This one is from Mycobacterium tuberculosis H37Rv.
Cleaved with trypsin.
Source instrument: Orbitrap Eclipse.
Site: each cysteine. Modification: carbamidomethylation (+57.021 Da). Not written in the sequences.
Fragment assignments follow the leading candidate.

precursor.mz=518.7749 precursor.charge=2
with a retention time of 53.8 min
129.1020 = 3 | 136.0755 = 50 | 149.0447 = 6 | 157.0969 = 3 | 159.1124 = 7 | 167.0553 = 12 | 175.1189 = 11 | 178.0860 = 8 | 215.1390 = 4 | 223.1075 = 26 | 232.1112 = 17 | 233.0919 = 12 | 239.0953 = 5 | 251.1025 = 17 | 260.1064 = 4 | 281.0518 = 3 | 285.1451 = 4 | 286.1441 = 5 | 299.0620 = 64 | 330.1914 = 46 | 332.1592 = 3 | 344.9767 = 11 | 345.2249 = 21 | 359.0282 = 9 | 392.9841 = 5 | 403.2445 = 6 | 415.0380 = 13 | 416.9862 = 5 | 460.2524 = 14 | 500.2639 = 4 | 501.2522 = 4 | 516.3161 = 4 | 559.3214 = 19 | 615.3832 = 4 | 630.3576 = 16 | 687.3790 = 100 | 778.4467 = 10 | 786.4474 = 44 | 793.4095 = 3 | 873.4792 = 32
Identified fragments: 687.38 = y7 | 136.08 = imm Y | 786.45 = y8 | 873.48 = y9 | 223.11 = a2 | 345.22 = y3 | 559.32 = y5 | 251.10 = b2 | 630.36 = y6 | 460.25 = y4 | 233.09 = b2-H2O | 175.12 = y1 | 157.10 = int VG | 332.16 = b3-H2O | 129.10 = int VG-CO
Match: YSVGAVDAVR
Probability correct: 0.99
Chemical formula: C45H73N13O15; Calculated mass: 1035.5349 Da; Precursor mass error: +0.3 ppm; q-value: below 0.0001; Protein: O-phosphoserine sulfhydrylase (cysM, P9WP53); Taxon: Mycobacterium tuberculosis; Observed mass: 1035.535 Da